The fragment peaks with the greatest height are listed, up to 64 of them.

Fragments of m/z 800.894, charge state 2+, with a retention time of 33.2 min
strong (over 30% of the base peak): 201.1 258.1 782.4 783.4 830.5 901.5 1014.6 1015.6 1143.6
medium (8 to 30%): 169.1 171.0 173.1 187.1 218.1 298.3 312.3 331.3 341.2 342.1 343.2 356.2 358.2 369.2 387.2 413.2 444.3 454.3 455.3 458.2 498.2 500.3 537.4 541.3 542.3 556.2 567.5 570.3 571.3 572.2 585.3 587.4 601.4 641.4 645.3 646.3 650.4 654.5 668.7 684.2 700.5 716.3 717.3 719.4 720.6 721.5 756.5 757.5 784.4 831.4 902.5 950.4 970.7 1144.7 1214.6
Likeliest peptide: AEGEAELANAANELAK (99%)
PTMs: none; Molecular formula: C66H109N19O27; Backbone bonds with an ion: 11 of 15; Residues whose order the peaks leave open: A1-E2, A11-E13, A15-K16
Peak annotations: 173.1 (a2), 201.1 (b2), 218.1 (y2), 258.1 (b3), 331.3 (y3), 369.2 (b4-H2O), 387.2 (b4), 458.2 (b5), 587.4 (b6), 645.3 (y6), 700.5 (b7), 716.3 (y7), 717.3 (y7 iso1), 830.5 (y8), 831.4 (y8 iso1), 901.5 (y9), 902.5 (y9 iso1), 1014.6 (y10), 1143.6 (y11), 1144.7 (y11 iso1), 1214.6 (y12)

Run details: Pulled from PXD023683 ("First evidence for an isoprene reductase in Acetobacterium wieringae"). Sample details: organism: enrichment culture (Acetobacterium wieringae and Comamonas sp.); material: cells; medium: H2/bicarbonate minimal medium; treatment: isoprene; time: 10 days. Protease: trypsin. Acquisition details: instrument Orbitrap Fusion Lumos, fragmentation HCD. Fragment masses are of low resolution, good to about 0.5 m/z.